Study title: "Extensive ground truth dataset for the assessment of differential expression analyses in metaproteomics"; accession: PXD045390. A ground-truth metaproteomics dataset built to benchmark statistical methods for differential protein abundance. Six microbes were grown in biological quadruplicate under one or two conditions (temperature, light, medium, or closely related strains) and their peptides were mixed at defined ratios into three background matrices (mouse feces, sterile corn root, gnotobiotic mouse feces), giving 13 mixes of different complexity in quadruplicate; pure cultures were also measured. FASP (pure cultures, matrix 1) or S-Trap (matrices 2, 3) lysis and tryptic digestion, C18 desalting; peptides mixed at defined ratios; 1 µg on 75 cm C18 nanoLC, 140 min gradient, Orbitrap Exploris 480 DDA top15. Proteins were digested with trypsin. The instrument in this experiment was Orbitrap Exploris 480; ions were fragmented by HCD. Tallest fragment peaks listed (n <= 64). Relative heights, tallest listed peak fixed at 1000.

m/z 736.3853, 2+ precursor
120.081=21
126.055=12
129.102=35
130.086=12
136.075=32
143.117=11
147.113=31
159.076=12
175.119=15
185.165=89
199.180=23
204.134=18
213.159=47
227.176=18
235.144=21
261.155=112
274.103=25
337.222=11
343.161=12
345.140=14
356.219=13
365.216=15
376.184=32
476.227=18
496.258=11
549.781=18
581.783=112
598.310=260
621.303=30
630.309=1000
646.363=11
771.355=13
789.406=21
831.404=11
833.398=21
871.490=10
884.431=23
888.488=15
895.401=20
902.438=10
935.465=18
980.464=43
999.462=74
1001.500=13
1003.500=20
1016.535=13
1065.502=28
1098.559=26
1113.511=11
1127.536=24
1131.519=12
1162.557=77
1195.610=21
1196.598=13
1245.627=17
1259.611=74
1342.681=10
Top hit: LVPPGIM(+15.99)MQIDGGK - 50% or LVPPGIMM(+15.99)QIDGGK - 45%
The doubt is over which residue is modified.
Taxon: Rhizobium johnstonii
Identified fragments for the leading candidate:
120.081=21 = ?
126.055=12 = ?
129.102=35 = y1-H2O
130.086=12 = y1-NH3
136.075=32 = ?
143.117=11 = ?
147.113=31 = y1
159.076=12 = ?
175.119=15 = ?
185.165=89 = a2
199.180=23 = ?
204.134=18 = y2
213.159=47 = b2
227.176=18 = ?
235.144=21 = ?
261.155=112 = y3
274.103=25 = ?
337.222=11 = ?
343.161=12 = internal IDGG
345.140=14 = ?
356.219=13 = ?
365.216=15 = internal PPGI
376.184=32 = y4
476.227=18 = ?
496.258=11 = ?
549.781=18 = y11-CH4SO²⁺
581.783=112 = y11²⁺
598.310=260 = y12-CH4SO²⁺
621.303=30 = y12-H2O²⁺
630.309=1000 = y12²⁺
646.363=11 = ?
771.355=13 = ?
789.406=21 = ?
831.404=11 = y8-CH4SO
833.398=21 = ?
871.490=10 = ?
884.431=23 = ?
888.488=15 = ?
895.401=20 = y8
902.438=10 = ?
935.465=18 = ?
980.464=43 = ?
999.462=74 = ?
1001.500=13 = y10-CH4SO
1003.500=20 = ?
1016.535=13 = ?
1065.502=28 = y10
1098.559=26 = y11-CH4SO
1113.511=11 = ?
1127.536=24 = ?
1131.519=12 = ?
1162.557=77 = y11
1195.610=21 = y12-CH4SO
1196.598=13 = ?
1245.627=17 = ?
1259.611=74 = y12
1342.681=10 = ?